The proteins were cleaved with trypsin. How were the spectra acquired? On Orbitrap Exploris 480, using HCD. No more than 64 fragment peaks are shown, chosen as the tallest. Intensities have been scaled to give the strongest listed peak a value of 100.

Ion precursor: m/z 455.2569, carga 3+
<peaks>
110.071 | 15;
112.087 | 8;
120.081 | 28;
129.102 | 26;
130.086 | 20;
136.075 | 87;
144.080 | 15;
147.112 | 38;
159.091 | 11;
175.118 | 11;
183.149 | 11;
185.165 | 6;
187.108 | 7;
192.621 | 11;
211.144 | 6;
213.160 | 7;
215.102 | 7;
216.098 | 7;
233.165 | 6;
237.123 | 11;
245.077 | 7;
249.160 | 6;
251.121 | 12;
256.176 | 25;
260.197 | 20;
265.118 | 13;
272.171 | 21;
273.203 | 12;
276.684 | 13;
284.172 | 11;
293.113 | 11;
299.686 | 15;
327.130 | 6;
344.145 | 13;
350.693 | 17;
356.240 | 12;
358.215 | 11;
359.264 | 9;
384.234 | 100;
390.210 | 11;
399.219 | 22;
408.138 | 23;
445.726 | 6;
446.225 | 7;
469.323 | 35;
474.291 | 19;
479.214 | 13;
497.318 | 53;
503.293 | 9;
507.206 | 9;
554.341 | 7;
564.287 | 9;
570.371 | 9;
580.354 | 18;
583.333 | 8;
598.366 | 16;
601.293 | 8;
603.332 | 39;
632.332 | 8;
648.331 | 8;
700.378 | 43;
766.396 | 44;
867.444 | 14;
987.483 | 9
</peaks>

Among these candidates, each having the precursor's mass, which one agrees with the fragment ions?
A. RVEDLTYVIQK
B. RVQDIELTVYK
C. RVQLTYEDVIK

C, sequence RVQLTYEDVIK.

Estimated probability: 0.99
Peak identities:
m/z 112.087: immonium R-NH3
m/z 120.081: b2-NH3++
m/z 129.102: y1-H2O
m/z 130.086: y1-NH3
m/z 136.075: immonium Y
m/z 147.112: y1
m/z 185.165: internal VI-CO
m/z 187.108: internal DV-CO
m/z 192.621: b3++
m/z 213.160: internal VI
m/z 215.102: internal DV
m/z 237.123: internal TY-CO
m/z 245.077: internal ED
m/z 249.160: b4++
m/z 256.176: b2
m/z 260.197: y2
m/z 265.118: internal TY
m/z 293.113: internal YE
m/z 299.686: b5++
m/z 344.145: internal EDV
m/z 356.240: a3
m/z 359.264: y3
m/z 384.234: b3
m/z 408.138: internal YED
m/z 469.323: a4
m/z 474.291: y4
m/z 497.318: b4
m/z 507.206: internal YEDV
m/z 570.371: a5
m/z 580.354: b5-H2O
m/z 598.366: b5
m/z 603.332: y5
m/z 766.396: y6
m/z 867.444: y7
m/z 987.483: b8-H2O